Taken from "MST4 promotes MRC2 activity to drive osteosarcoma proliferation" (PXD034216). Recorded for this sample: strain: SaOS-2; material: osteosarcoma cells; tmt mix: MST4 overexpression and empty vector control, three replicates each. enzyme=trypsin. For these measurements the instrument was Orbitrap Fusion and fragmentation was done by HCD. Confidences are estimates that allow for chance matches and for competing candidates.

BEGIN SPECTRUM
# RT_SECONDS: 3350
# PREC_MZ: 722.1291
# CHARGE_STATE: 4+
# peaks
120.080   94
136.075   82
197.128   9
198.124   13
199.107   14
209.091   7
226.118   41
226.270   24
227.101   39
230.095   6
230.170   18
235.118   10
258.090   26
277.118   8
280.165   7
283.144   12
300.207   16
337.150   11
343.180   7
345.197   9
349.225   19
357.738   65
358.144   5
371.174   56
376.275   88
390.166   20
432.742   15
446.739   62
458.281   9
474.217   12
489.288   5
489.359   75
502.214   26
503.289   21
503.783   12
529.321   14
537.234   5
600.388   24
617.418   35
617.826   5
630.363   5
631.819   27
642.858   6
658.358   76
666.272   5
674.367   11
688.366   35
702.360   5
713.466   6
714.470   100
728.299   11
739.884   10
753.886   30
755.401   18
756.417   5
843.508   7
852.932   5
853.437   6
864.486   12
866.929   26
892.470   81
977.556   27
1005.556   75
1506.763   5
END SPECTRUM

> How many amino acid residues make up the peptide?
Peptide length = 20 residues.

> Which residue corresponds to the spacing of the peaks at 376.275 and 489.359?
Delta = 113.084; match: leucine or isoleucine (L/I) (residue mass 113.084).

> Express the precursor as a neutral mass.
In daltons, 2884.487, from (m/z − 1.00728) × 4.

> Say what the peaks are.
y1	376.275
y2	489.359
y3	617.418
y4	714.470
y4(2+)	357.738
y5	843.508
b1	345.197
b2	458.281
b3	529.321
b4	658.358
b6	892.470
b6(2+)	446.739
b7	1005.556
b9(2+)	631.819
b10(2+)	688.366
b11	1506.763
b11(2+)	753.886
b13(2+)	866.929
y3-NH3	600.388
y4-NH3(2+)	349.225
a4	630.363
a7	977.556
internal-PQ-CO	198.124
internal-EP-CO	199.107
internal-EP-H2O	209.091
internal-PQ	226.118
internal-EP	227.101
internal-PC[Carbamidomethyl]-CO	230.095
internal-PH	235.118
internal-PC[Carbamidomethyl]	258.090
internal-FE	277.118
internal-MPE	358.144
internal-IPC[Carbamidomethyl]	371.174
internal-PEY	390.166
internal-PC[Carbamidomethyl]LM	502.214
internal-PEYF	537.234
internal-PEYFE	666.272
immonium F	120.080
immonium Y	136.075
intact tag	230.170

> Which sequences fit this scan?
1. [TMT6plex]-DIAEPHIPC[Carbamidomethyl]LMPEYFEPQIK[TMT6plex] - confident, 99%

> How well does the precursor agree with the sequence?
theoretical_mz=722.1300; error=-1.2 ppm.

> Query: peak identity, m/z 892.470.
That's b6 at m/z 892.470, in other words the first 6 residues (DIAEPH), charge 1+.